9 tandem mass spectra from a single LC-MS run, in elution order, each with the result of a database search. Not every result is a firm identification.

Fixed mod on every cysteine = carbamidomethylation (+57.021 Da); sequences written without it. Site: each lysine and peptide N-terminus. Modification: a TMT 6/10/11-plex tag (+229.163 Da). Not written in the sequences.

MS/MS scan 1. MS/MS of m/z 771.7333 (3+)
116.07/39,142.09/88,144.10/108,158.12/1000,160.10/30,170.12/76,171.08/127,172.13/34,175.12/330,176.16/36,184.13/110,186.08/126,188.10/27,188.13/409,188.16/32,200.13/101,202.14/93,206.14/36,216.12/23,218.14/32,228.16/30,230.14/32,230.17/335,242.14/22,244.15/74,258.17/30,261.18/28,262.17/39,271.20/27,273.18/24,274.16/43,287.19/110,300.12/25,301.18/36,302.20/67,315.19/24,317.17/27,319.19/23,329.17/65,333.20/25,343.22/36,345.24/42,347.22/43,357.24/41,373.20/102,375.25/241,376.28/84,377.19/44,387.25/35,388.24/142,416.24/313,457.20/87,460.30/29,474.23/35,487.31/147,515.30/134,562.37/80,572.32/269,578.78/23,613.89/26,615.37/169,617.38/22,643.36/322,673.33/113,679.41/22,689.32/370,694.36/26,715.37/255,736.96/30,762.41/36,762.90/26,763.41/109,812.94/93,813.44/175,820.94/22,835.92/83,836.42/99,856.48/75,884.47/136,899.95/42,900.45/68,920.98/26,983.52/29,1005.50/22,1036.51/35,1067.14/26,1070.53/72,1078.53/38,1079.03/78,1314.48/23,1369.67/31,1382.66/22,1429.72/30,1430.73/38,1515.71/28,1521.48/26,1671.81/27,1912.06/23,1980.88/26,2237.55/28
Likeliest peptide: GEVGAP[+15.9949]GAPGGKGDSGAP[+15.9949]GER [0.75]
Measured neutral mass: 2312.178 Da
Assigned peaks: {"689.32": "y7", "230.17": "cleaved tag", "175.12": "y1", "643.36": "b5", "416.24": "b2", "572.32": "b4", "715.37": "y13^2", "813.44": "b7", "615.37": "a5", "487.31": "a3", "388.24": "a2", "884.47": "b8", "515.30": "b3", "287.19": "b1", "836.42": "y16^2+i", "812.94": "b14^2", "457.20": "y4-17", "835.92": "y16^2", "856.48": "a8", "900.45": "y18^2+i", "899.95": "y18^2", "1430.73": "y13+i", "474.23": "y4", "1429.72": "y13", "300.12": "int P[+15.9949]GE"}

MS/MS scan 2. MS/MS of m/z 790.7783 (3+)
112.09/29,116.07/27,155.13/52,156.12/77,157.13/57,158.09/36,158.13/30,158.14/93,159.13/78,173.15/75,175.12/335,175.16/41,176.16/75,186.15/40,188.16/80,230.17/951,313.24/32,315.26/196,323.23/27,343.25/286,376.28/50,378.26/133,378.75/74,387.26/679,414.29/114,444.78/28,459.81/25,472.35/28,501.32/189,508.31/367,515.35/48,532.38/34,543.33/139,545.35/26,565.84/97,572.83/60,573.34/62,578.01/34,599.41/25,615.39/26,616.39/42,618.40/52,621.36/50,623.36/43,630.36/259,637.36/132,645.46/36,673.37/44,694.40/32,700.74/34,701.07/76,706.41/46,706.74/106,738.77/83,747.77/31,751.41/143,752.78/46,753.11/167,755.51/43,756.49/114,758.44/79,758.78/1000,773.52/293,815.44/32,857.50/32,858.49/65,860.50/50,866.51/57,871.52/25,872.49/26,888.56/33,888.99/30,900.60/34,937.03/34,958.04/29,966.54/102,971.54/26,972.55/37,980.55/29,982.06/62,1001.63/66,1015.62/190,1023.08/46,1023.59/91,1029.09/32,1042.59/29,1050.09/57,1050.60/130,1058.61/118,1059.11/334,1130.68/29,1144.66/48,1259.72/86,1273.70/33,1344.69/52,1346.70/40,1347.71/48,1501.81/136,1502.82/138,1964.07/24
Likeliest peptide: not identified
Measured neutral mass: 2369.313 Da

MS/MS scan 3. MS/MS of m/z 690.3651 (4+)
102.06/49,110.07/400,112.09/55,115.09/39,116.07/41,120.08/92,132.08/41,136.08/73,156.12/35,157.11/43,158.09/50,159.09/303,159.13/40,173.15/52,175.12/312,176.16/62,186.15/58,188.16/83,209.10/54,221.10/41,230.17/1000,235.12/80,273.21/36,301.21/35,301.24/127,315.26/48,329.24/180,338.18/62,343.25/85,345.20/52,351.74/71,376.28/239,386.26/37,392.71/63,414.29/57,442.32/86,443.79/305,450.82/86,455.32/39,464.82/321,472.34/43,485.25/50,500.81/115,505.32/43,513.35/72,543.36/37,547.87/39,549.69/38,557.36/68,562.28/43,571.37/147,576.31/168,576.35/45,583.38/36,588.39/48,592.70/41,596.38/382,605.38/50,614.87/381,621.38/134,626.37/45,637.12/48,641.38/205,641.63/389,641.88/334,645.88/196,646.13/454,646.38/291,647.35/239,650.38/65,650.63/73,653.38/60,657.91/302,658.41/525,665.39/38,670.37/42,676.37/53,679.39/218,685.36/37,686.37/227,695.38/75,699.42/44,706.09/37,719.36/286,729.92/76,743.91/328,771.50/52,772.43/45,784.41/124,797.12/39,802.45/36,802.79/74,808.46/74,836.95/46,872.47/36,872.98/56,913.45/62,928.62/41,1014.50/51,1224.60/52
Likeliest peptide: AKLDNLDEEWATEHASQVSR with an M+1 precursor [0.99]
Measured neutral mass: 2757.431 Da (M+1 peak)
Assigned peaks: {"230.17": "cleaved tag", "110.07": "imm H", "614.87": "b7^2", "743.91": "b9^2", "175.12": "y1", "443.79": "b4^2", "159.09": "imm W", "647.35": "y6", "679.39": "b8^2", "576.31": "y5", "784.41": "y7", "500.81": "b5^2", "557.36": "b6^2", "392.71": "y7^2", "913.45": "y8", "872.98": "b11^2+i", "112.09": "imm R-17", "1014.50": "y9", "158.09": "y1-17", "102.06": "imm E", "836.95": "b10^2", "157.11": "y1-18", "872.47": "b11^2", "273.21": "a1", "301.21": "b1"}

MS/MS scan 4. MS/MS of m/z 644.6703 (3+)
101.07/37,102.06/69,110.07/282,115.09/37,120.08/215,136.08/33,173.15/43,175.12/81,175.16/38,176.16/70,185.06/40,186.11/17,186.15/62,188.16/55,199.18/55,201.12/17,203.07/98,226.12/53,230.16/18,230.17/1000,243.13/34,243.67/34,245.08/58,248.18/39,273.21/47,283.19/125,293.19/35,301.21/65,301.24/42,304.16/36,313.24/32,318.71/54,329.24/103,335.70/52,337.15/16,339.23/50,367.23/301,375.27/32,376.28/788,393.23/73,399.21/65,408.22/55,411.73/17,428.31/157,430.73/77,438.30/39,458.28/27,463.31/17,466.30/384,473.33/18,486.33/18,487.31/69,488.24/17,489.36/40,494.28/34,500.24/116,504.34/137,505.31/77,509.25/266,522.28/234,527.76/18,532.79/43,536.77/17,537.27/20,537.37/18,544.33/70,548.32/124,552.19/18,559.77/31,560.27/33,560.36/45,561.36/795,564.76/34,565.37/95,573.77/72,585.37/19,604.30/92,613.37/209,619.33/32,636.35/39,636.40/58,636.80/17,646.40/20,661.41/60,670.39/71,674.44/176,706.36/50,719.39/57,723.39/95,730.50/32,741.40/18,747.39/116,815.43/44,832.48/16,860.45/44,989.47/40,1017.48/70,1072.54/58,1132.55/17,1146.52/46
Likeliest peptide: YEPQLPDHW[+31.9898]EK [0.90]
Measured neutral mass: 1930.989 Da
Assigned peaks: {"230.17": "cleaved tag", "376.28": "y1", "110.07": "imm H", "522.28": "b2", "747.39": "b4", "723.39": "y3", "430.73": "y4^2", "505.31": "y2", "393.23": "b1", "487.31": "y2-18", "102.06": "imm E", "719.39": "a4", "706.36": "y3-17", "860.45": "y4", "101.07": "imm Q", "494.28": "a2", "136.08": "imm Y", "619.33": "b3", "537.27": "y6^2+i", "527.76": "y6-18^2", "488.24": "y5^2", "536.77": "y6^2"}

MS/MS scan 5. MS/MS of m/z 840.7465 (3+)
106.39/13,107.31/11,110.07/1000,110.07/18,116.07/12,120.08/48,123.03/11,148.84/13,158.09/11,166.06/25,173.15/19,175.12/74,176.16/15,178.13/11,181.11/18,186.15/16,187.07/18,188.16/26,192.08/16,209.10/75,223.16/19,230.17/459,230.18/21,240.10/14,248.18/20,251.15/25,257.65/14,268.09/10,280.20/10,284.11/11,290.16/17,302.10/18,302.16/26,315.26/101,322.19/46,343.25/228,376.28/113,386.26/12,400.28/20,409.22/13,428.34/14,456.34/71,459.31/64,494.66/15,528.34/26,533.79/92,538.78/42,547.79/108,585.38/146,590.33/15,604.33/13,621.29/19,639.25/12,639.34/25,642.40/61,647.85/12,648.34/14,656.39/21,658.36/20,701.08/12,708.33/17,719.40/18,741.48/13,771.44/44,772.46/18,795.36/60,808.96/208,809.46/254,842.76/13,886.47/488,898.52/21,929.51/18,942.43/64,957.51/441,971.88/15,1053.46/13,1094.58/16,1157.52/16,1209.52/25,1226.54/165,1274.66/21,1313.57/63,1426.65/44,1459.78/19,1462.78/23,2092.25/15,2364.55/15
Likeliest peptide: LLEGEDAHLSS[-18.0106]SQFSSGSQSSR [0.85]
Measured neutral mass: 2519.218 Da
Assigned peaks: {"110.07": "imm H", "886.47": "b6", "230.17": "cleaved tag", "957.51": "b7", "343.25": "b1", "1226.54": "y12", "585.38": "b3", "547.79": "b8^2", "315.26": "a1", "209.10": "int AH", "175.12": "y1", "456.34": "b2", "942.43": "y9", "1313.57": "y13", "642.40": "b4", "795.36": "y8", "120.08": "imm F", "322.19": "int AHL", "771.44": "b5", "1426.65": "y14", "538.78": "b8-18^2", "251.15": "int HL", "1209.52": "y12-17", "223.16": "int HL-28", "621.29": "y6", "187.07": "int EG", "302.10": "int GED", "181.11": "int AH-28", "708.33": "y7", "1157.52": "y11", "1094.58": "b8", "428.34": "a2", "1053.46": "y10-17", "604.33": "b9^2", "647.85": "b10^2", "158.09": "y1-17"}

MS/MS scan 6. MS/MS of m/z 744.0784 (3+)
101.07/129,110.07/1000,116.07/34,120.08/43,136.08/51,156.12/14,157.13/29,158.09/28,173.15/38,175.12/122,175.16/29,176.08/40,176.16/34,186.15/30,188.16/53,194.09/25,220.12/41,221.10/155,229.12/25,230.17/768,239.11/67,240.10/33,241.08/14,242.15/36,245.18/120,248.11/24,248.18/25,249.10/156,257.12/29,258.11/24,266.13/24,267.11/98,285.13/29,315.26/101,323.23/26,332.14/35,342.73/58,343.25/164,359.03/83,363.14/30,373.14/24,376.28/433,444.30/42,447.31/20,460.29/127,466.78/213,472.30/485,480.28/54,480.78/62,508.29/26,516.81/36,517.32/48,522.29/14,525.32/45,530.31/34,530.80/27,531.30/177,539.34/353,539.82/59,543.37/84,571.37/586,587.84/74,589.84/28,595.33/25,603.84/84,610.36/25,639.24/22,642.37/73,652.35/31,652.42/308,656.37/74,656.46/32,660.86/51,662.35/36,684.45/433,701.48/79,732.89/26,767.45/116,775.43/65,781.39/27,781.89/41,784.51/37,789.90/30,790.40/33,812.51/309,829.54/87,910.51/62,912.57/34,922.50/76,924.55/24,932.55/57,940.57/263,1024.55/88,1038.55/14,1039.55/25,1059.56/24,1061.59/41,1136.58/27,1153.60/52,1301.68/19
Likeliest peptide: IEVLQQHENE[+14.0157]DIYK [0.90]
Measured neutral mass: 2229.213 Da
Assigned peaks: {"110.07": "imm H", "230.17": "cleaved tag", "571.37": "b3", "472.30": "b2", "376.28": "y1", "684.45": "b4", "539.34": "y2", "812.51": "b5", "652.42": "y3", "940.57": "b6", "343.25": "b1", "249.10": "int HE-18", "101.07": "imm Q", "767.45": "y4", "315.26": "a1", "267.11": "int HE", "1024.55": "y6", "543.37": "a3", "603.84": "b8^2", "239.11": "int HE-28", "910.51": "y5", "1153.60": "y7", "660.86": "b9^2", "136.08": "imm Y", "444.30": "a2", "781.89": "b11-17^2+i", "784.51": "a5", "242.15": "int LQ", "530.31": "b7-18^2", "912.57": "a6", "240.10": "int NE[+14.0157]-18", "790.40": "b11^2+i", "656.46": "a4", "652.35": "b9-17^2", "789.90": "b11^2", "257.12": "int QQ", "781.39": "b11-17^2", "530.80": "b7-17^2", "1136.58": "y7-17", "229.12": "int EV", "595.33": "b8-17^2", "373.14": "int NE[+14.0157]D", "266.13": "int QH", "258.11": "int NE[+14.0157]"}

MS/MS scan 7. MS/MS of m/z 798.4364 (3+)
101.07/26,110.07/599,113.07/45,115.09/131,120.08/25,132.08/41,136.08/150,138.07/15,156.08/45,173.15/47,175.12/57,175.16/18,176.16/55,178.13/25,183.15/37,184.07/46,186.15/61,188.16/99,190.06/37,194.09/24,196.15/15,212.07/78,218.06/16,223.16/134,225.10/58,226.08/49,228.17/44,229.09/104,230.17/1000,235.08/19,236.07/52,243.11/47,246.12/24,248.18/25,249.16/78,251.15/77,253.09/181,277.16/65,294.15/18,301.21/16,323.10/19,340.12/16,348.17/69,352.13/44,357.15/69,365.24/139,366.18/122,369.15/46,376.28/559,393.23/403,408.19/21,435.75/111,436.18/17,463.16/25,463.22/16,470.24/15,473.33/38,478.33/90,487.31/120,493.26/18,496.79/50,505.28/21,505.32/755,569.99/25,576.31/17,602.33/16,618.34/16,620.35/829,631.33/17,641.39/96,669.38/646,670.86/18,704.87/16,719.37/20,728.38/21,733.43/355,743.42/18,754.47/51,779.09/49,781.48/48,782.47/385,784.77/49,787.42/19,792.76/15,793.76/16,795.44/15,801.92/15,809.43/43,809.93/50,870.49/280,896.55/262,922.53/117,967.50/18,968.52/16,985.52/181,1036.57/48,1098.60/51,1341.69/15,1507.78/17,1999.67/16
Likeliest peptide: YLYLRN[+0.9840]NQIDHIDEK [0.85]
Measured neutral mass: 2392.287 Da
Assigned peaks: {"230.17": "cleaved tag", "620.35": "y3", "505.32": "y2", "669.38": "b3", "110.07": "imm H", "376.28": "y1", "393.23": "b1", "782.47": "b4", "733.43": "y4", "870.49": "y5", "253.09": "int DH", "985.52": "y6", "136.08": "imm Y", "365.24": "a1", "223.16": "int HI-28", "366.18": "int IDH", "487.31": "y2-18", "435.75": "y5^2", "641.39": "a3", "478.33": "a2", "249.16": "int LY-28", "251.15": "int HI", "277.16": "int LY", "225.10": "int DH-28", "754.47": "a4", "1098.60": "y7", "1036.57": "b6-17", "243.11": "int NQ", "101.07": "imm Q", "728.38": "y10^2", "719.37": "y10-18^2", "493.26": "y6^2", "670.86": "y9^2", "602.33": "y3-18", "792.76": "precursor-17^3"}

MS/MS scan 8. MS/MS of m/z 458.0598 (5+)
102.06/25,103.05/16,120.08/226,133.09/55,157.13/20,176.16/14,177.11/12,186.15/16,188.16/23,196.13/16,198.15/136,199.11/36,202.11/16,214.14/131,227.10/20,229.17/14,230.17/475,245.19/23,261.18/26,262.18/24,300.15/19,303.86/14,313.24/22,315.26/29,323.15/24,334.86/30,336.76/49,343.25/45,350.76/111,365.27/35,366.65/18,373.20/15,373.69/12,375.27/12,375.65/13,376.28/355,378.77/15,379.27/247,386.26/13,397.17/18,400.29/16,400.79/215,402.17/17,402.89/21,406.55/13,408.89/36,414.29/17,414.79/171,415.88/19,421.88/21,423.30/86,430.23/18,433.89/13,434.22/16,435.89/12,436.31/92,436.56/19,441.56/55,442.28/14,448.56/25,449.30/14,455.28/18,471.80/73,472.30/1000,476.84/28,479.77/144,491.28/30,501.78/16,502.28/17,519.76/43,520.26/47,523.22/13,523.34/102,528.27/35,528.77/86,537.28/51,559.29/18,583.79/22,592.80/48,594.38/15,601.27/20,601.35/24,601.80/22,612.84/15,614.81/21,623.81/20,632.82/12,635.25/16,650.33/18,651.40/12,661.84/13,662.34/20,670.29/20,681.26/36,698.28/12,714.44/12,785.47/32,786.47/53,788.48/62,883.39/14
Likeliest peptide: LKGADPEDVITGAFK with a calcium ion in place of two protons (+37.947 Da) (unlocalised) [0.90]
Measured neutral mass: 2285.263 Da
Assigned peaks: {"472.30": "b5^2", "230.17": "cleaved tag", "376.28": "y1", "379.27": "b3^2", "120.08": "imm F", "414.79": "b4^2", "350.76": "b2^2", "523.34": "y2", "343.25": "b1", "199.11": "int PE-28", "315.26": "a1", "102.06": "imm E", "262.18": "y2^2", "601.35": "int KGAD", "614.81": "y9-18^2", "227.10": "int PE", "623.81": "y9^2", "662.34": "b8^2+i", "559.29": "y8^2", "594.38": "y3", "661.84": "b8^2", "651.40": "y4"}

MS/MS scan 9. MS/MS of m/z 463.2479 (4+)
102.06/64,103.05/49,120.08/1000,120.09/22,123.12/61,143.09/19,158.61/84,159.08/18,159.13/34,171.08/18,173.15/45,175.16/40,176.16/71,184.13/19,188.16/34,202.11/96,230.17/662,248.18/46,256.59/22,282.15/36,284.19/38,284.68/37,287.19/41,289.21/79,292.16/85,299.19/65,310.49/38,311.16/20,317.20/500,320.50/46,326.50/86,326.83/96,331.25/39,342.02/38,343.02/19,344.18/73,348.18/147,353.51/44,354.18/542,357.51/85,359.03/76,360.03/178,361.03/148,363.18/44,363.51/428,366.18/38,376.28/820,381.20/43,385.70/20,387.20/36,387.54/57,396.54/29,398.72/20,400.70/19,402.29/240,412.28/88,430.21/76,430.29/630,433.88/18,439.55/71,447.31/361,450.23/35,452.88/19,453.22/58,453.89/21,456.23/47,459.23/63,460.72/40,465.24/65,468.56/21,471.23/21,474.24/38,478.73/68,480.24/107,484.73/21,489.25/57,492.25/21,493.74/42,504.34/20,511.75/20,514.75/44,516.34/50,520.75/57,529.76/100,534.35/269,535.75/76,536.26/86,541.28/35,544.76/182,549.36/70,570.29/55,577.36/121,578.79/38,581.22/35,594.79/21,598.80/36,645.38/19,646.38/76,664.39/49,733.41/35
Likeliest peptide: SLFSSIGEVESAK and a potassium ion in place of a proton (+37.956 Da), position not fixed by the fragments [0.90]
Measured neutral mass: 1848.962 Da
Assigned peaks: {"120.08": "imm F", "376.28": "y1", "230.17": "cleaved tag", "430.29": "b2", "317.20": "b1", "447.31": "y2", "534.35": "y3", "402.29": "a2", "577.36": "b3", "412.28": "b2-18", "289.21": "a1", "646.38": "b4-18", "549.36": "a3", "465.24": "y6^2", "102.06": "imm E", "516.34": "y3-18", "664.39": "b4", "456.23": "y6-18^2", "493.74": "y7^2", "733.41": "b5-18", "541.28": "y8-18^2", "484.73": "y7-18^2", "159.08": "int SA"}

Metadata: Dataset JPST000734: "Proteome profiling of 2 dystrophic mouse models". This sample is of Mus musculus origin. Recorded for this sample: strain: C57BL/6 background; material: tibialis anterior muscle; health: mixed: healthy and Duchenne muscular dystrophy models; time: 80 weeks of age; multiplexed genotypes: wild type, mdx, mdx52 (3 mice each); fraction: IEF fraction 57. Protease used: trypsin. Fragmentation was carried out by HCD, with Q Exactive as the instrument.